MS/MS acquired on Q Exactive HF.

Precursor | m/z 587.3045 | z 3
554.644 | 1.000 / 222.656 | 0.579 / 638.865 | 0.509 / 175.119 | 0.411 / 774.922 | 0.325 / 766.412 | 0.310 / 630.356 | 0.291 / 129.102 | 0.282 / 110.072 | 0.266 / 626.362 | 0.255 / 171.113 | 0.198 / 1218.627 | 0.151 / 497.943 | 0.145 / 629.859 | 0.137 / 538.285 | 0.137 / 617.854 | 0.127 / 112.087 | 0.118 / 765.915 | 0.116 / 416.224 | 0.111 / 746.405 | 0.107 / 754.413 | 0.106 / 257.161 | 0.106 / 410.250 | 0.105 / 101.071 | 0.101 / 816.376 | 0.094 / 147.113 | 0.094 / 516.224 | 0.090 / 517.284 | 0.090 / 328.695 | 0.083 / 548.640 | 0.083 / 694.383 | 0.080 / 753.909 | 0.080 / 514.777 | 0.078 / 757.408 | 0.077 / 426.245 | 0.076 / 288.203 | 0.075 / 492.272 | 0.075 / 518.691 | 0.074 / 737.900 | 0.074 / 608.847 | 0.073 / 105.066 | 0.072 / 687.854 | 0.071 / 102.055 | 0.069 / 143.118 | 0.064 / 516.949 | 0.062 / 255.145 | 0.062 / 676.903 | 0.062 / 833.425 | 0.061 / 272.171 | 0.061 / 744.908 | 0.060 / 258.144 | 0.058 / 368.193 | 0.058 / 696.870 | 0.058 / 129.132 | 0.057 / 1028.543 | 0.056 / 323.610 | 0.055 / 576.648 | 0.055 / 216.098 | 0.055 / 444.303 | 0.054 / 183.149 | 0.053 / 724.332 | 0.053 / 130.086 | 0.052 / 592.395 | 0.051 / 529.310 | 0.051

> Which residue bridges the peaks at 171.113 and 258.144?
Spacing 87.031 -> serine (S), residue mass 87.032.

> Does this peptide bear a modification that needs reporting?
Yes; phosphorylation on S9.

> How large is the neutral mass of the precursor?
Result 1758.892 Da; calc: (m/z − 1.00728) × 3.

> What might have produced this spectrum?
LGSQPIRAS(+79.97)NPDLRR, probability 0.99

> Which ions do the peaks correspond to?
{"immonium Q": 101.071, "immonium R-NH3": 112.087, "a2": 143.118, "b2": 171.113, "y1": 175.119, "internal SQ": 216.098, "y3^2": 222.656, "b3": 258.144, "y5^2": 328.695, "b4-H2O": 368.193, "y3": 444.303, "precursor-H3PO4^3": 554.644, "y11-H3PO4^2": 638.865, "y11^2": 687.854, "y13-H3PO4^2": 746.405, "y14-H3PO4^2": 774.922, "b12-H3PO4": 1218.627}

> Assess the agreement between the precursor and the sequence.
Referenced to the computed m/z of 587.3036, the error is +1.5 ppm.